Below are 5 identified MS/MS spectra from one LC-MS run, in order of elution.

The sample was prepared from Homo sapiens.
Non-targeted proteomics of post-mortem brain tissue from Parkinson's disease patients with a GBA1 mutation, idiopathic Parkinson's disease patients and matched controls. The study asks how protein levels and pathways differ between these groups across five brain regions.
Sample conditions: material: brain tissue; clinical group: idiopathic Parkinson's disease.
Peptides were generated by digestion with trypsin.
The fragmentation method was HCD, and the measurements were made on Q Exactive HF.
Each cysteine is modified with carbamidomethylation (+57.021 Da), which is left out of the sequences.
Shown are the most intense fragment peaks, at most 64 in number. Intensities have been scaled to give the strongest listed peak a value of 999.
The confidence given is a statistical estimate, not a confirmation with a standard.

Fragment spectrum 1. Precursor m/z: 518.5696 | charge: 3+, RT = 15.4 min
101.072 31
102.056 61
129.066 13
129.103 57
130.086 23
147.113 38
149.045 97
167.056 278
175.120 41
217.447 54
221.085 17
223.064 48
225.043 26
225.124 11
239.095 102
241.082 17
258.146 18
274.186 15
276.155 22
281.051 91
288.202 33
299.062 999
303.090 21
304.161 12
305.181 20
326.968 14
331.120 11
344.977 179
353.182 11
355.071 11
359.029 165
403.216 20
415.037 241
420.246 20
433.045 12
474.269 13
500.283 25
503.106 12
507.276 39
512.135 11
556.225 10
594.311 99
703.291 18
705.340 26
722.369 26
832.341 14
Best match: NDKSEEEQSSSSVK (90%)
Fragment ions: 594.311 y6+, 102.056 imm(E), 129.103 y1-H2O+, 507.276 y5+, 147.113 y1+, 101.072 imm(Q), 722.369 y7+, 705.340 y7-NH3+, 130.086 y1-NH3+, 420.246 y4+, 403.216 y4-NH3+, 703.291 b6+, 832.341 b7+

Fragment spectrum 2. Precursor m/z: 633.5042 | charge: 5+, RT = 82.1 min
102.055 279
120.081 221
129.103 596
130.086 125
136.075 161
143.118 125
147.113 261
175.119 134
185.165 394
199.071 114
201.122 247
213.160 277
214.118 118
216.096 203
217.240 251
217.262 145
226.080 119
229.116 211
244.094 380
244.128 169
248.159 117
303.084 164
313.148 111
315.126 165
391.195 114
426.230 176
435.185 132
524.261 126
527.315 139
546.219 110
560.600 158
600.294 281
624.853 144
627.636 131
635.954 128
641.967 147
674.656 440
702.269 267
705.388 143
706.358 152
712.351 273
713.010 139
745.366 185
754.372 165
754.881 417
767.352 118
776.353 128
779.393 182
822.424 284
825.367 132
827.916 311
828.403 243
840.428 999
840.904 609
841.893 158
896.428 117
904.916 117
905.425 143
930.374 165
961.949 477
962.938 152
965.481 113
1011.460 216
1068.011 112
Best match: NETGGGEGVEVLVNEPYEKDGEKGQYTHK (90%)
Fragment ions: 840.428 y22+++, 129.103 y1-H2O+, 961.949 y16++, 674.656 y17+++, 244.094 b2+, 102.055 imm(E), 712.351 y18+++, 702.269 b8+, 147.113 y1+, 216.096 a2+, 745.366 y19+++, 930.374 b10+, 136.075 imm(Y), 560.600 y14+++, 905.425 y15++ iso1, 524.261 y9++, 130.086 y1-NH3+, 226.080 b2-H2O+, 896.428 y15-NH3++, 904.916 y15++, 1068.011 y18++

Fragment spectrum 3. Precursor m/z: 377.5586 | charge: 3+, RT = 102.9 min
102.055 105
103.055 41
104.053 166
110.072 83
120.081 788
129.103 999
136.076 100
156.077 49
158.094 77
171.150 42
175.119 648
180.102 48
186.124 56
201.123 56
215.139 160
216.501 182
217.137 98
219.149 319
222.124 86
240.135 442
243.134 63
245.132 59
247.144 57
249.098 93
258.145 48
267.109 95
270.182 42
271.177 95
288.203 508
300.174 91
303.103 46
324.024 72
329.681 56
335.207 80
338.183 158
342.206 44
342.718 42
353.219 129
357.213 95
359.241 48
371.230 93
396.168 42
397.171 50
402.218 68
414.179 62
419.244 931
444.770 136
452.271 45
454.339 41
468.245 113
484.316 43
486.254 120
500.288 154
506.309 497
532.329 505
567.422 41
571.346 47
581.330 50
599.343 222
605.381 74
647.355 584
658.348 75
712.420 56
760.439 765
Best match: LEKLDIMIR (99%)
Fragment ions: 419.244 y3+, 760.439 y6+, 175.119 y1+, 647.355 y5+, 288.203 y2+, 532.329 y4+, 240.135 internal EK-H2O, 599.343 b5+, 104.053 imm(M), 215.139 a2+, 500.288 y8-H2O++, 444.770 y7++, 353.219 b3-H2O+, 486.254 internal EKLD, 102.055 imm(E), 217.137 internal IM-CO, 357.213 internal KLD, 271.177 y2-NH3+, 371.230 b3+, 300.174 b5++, 158.094 y1-NH3+, 402.218 y3-NH3+, 243.134 b2+, 245.132 internal IM, 712.420 b6+, 581.330 b5-H2O+, 258.145 internal EK, 571.346 a5+, 484.316 b4+

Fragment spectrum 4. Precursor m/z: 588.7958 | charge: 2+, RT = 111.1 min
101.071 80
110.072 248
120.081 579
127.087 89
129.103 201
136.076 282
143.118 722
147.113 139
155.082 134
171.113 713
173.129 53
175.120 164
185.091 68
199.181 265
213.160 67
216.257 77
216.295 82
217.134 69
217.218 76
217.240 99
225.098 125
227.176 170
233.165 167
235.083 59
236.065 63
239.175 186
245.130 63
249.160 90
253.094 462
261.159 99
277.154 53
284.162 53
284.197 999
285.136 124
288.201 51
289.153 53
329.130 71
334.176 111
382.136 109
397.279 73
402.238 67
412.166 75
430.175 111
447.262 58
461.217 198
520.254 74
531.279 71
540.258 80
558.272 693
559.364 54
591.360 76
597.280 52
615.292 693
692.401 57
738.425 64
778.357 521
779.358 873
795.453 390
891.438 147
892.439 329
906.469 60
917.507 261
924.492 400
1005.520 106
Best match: DHEGFGFVLR (99%)
Fragment ions: 120.081 imm(F), 253.094 b2+, 924.492 y8+, 795.453 y7+, 110.072 imm(H), 175.120 y1+, 225.098 a2+, 382.136 b3+, 591.360 y5+, 531.279 y9++, 738.425 y6+, 906.469 y8-H2O+, 235.083 b2-H2O+, 288.201 y2+

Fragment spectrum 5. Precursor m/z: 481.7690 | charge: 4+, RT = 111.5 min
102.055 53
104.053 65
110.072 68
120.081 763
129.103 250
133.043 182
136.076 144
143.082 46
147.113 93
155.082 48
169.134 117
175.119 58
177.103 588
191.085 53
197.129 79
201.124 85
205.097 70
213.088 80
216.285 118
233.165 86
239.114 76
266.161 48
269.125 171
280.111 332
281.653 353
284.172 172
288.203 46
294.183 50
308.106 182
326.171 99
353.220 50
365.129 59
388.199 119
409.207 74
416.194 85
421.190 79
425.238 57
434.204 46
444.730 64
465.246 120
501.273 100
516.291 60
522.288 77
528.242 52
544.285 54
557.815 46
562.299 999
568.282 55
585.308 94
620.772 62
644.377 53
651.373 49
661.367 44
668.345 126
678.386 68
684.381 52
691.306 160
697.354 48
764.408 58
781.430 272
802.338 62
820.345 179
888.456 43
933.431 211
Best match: DLKPENLLLDEKNNIR (90%)
Fragment ions: 501.273 y8++, 201.124 a2+, 444.730 y7++, 516.291 y4+, 175.119 y1+, 102.055 imm(E), 644.377 y5+, 697.354 b6+, 557.815 y9++, 288.203 y2+, 888.456 y7+
Likely also present: GFCFLEYEDHK/3 at m/z 482.21, with 147.113 y1+, 205.097 b2+, 284.172 y2+, 365.129 b3+, 528.242 y4+, 691.306 y5+, 820.345 y6+, 933.431 y7+